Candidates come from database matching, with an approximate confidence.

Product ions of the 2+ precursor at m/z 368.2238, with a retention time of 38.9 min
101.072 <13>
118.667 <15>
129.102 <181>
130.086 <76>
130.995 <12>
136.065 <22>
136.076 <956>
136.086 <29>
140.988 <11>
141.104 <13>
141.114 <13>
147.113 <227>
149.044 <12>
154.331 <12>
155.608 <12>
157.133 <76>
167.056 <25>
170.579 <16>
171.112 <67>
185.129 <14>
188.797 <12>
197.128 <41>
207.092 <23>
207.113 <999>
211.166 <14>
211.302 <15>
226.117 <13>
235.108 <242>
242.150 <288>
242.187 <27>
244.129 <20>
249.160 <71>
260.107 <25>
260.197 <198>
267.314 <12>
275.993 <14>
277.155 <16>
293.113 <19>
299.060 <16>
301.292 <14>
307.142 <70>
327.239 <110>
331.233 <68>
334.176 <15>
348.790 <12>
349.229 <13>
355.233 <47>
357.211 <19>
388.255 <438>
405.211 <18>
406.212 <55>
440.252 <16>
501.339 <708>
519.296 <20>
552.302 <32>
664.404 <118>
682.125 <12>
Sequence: AYIGALK (prob. 99%)
Monoisotopic mass: 734.4327 Da | Precursor error: +0.5 ppm | Matched intensity: 86% | Backbone bonds with an ion: 6 of 6 | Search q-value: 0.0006 | Residues the ladder does not order: none
Peak identities: y1 at 147.113; y2 at 260.197; y3 at 331.233; y4 at 388.255; y5 at 501.339; y6 at 664.404; b2 at 235.108; b4 at 405.211; y1-H2O at 129.102; y1-NH3 at 130.086; y2-H2O at 242.187; a2 at 207.113; internal AL-CO at 157.133; internal IG at 171.112; internal AL at 185.129; internal IGA at 242.150; internal YI-CO at 249.160; internal YI at 277.155; internal YIG at 334.176; internal IGAL at 355.233; imm. Y at 136.076

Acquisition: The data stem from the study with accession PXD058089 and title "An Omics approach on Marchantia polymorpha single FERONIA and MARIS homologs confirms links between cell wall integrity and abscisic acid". Taxonomy: Marchantia polymorpha. The digestion used trypsin. The peptide ions were fragmented by HCD; the mass spectrometer was Q Exactive Plus.